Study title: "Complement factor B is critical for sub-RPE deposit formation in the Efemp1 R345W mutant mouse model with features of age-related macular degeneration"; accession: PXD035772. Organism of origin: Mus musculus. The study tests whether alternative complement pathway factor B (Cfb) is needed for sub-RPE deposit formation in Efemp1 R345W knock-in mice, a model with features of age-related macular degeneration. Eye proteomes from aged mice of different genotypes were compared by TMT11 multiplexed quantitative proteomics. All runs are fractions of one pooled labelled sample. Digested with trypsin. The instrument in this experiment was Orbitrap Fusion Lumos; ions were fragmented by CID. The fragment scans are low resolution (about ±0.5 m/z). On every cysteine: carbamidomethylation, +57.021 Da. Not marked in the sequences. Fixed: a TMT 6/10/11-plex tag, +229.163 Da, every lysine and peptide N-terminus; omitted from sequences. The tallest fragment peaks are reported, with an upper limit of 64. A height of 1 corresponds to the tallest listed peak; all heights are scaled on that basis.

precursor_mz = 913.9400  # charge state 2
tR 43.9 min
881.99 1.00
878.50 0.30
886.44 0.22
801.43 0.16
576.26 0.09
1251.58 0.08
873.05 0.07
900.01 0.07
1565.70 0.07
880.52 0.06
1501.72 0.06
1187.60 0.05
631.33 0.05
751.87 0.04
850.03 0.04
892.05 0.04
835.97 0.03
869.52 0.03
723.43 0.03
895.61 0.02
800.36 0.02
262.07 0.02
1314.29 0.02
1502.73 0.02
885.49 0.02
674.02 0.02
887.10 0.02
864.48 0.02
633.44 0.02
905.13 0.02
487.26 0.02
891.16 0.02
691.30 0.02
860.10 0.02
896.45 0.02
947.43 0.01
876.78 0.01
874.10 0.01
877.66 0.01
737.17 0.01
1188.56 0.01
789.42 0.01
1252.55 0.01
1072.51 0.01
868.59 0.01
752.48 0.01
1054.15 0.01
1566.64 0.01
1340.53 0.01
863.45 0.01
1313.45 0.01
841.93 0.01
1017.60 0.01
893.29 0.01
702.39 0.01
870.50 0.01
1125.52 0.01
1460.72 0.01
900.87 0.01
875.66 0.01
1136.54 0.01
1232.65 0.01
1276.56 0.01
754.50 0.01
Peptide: SGLSQSM[Oxidation]SIDAQDSR - strong
Modifications: oxidation on M7
Elemental formula: C69[13C]4H124N21[15N]O30S
Theoretical neutral mass: 1825.8679 Da
Cleavages seen: 2 of 14
Protein match: Cordon-bleu protein-like 1 (Cobll1, Q3UMF0)
Neutral mass: 1825.865 Da
Assignments:
576.26 y5
1251.58 b10
1565.70 b13
1252.55 b10 13C
1566.64 b13 13C